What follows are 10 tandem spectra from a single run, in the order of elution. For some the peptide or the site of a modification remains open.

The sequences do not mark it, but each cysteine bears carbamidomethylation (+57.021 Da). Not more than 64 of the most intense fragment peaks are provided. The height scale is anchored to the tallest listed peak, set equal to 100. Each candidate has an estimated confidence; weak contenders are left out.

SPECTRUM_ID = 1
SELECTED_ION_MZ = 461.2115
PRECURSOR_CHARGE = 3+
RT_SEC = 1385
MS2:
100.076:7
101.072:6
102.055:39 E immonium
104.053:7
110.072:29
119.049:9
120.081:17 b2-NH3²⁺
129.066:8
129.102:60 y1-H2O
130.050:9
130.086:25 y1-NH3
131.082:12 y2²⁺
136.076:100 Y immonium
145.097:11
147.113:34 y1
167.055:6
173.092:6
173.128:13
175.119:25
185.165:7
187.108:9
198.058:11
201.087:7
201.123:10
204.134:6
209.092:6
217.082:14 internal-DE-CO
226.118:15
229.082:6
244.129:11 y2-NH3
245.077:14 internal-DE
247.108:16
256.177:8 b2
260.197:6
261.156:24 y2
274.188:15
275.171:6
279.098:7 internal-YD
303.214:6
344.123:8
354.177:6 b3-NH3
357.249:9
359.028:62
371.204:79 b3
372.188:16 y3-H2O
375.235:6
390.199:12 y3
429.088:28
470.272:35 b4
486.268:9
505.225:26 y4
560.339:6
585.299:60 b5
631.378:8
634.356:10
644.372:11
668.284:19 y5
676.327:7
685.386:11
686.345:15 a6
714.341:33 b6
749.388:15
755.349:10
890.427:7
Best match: RVDVDEYDENK
Est. probability: 99%
Formula: C57H88N16O24
Theoretical neutral mass: 1380.6157 Da
Protein: Actin-related protein 2/3 complex subunit 5 (ARPC5, A0A671W2C8)

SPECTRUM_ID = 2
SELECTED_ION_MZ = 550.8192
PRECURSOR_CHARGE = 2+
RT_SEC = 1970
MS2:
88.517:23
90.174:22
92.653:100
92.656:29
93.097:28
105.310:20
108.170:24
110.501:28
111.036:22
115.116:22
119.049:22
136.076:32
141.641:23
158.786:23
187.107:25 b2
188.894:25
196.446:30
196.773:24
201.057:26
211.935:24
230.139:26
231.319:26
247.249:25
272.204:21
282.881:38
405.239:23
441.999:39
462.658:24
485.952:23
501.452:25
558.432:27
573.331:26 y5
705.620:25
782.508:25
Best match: SVLLDQLGQK
Est. probability: 60%
Runners-up: something unlisted, probability 40%

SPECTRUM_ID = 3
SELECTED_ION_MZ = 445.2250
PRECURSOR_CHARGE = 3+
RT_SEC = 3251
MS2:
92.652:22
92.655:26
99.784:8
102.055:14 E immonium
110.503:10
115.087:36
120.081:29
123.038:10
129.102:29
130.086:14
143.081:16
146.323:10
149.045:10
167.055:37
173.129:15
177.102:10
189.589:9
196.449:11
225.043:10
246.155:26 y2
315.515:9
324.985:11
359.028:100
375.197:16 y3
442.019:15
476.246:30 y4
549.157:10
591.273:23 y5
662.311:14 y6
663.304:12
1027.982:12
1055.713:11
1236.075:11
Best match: ASLEGTLADTEAR
Est. probability: 90%
Formula: C54H92N16O23
Theoretical neutral mass: 1332.6521 Da
Protein: Keratin 15 (krt94, A0A671TYG0)

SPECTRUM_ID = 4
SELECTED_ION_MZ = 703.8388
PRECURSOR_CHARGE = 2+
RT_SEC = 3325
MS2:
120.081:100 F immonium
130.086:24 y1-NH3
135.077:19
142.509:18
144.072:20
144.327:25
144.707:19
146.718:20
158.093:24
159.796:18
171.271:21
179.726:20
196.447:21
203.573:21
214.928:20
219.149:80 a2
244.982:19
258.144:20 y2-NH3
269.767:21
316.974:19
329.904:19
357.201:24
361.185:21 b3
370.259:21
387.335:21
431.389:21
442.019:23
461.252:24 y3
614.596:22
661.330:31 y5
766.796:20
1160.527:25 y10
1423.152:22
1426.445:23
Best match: VFNADAQEAWQK
Est. probability: 90%
Formula: C63H91N17O20
Theoretical neutral mass: 1405.6626 Da
Protein: Ba1 globin, like (HBE1, A0A671UR14)

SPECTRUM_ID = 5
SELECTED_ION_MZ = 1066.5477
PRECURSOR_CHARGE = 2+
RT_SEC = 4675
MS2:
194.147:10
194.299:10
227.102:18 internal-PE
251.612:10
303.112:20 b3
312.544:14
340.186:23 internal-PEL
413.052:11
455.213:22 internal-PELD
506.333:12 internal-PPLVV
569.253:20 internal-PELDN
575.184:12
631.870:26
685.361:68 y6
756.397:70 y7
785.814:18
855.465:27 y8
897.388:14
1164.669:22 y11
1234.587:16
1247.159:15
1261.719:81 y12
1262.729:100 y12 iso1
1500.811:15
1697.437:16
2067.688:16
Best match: AACPELDNPPLVVAPNQQAK
Est. probability: 90%
Formula: C92H150N26O30S
Theoretical neutral mass: 2131.0732 Da
Protein: Arginine--tRNA ligase, cytoplasmic (RARS1, A0A671U902)

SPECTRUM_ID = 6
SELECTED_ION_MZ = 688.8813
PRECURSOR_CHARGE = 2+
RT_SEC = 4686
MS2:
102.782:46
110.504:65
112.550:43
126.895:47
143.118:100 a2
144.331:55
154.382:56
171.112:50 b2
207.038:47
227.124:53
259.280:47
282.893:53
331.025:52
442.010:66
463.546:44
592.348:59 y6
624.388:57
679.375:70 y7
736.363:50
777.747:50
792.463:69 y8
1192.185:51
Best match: AVNTQALSGAGFLK
Est. probability: 90%
Formula: C61H101N17O19
Theoretical neutral mass: 1375.7460 Da
Protein: Sorting nexin-2 (SNX1, A0A671UAB7)

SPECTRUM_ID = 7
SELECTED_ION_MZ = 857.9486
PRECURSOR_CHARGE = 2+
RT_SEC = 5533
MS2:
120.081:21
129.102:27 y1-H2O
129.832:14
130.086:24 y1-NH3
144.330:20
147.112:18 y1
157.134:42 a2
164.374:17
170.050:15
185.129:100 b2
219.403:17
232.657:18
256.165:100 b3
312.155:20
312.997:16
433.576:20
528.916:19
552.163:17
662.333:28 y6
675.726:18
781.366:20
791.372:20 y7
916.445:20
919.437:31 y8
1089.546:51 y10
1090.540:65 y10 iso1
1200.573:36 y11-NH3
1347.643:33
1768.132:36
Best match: LAALEQGIQEGEESLK
Est. probability: 90%
Formula: C73H123N19O28
Theoretical neutral mass: 1713.8785 Da
Protein: Sorting nexin 4 (SNX4, A0A671Z4G3)

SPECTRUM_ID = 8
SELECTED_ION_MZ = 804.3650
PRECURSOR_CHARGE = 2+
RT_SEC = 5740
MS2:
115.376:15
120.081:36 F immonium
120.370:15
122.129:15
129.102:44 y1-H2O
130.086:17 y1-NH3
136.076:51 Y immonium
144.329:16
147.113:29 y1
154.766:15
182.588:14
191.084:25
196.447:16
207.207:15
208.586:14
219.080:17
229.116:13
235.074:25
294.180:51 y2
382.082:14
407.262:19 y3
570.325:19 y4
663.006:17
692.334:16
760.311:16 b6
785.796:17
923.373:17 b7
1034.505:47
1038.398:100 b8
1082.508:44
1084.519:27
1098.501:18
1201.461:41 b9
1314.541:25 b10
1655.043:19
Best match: [Acetyl]-TSREDEYDYLFK
Est. probability: 99%
Formula: C72H102N16O26
Theoretical neutral mass: 1606.7151 Da
Protein: small monomeric GTPase (rab11al, A0A671W8A2)

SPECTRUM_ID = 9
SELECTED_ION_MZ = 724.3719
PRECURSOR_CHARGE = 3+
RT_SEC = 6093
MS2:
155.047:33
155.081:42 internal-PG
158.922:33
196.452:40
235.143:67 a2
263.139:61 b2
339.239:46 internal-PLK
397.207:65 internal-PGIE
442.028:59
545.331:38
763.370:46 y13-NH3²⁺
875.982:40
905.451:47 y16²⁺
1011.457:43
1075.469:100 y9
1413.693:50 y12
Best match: VYVPGIEPLKPGEELEMDR
Est. probability: 90%
Formula: C97H155N23O31S
Theoretical neutral mass: 2170.0980 Da
Protein: Glutamate-rich WD repeat-containing protein 1 (GRWD1, A0A671XLD4)

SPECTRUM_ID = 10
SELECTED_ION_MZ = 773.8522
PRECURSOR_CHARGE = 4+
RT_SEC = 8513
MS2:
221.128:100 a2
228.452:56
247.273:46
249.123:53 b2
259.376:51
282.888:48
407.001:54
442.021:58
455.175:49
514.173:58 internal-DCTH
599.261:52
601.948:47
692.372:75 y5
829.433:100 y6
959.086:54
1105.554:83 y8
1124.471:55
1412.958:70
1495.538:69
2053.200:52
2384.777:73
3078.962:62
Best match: FTLDCTHPVEDGIMDAANFEHFLQER
Est. probability: 60%
Runners-up: something unlisted, probability 40%

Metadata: organism=Sparus aurata. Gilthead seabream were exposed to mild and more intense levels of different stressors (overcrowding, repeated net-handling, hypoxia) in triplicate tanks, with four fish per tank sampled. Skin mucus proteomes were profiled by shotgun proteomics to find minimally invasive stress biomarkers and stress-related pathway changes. Conditions of this sample: material: skin mucus; treatment: hypoxia. Digestion of the proteins employed trypsin. Measured on Q Exactive.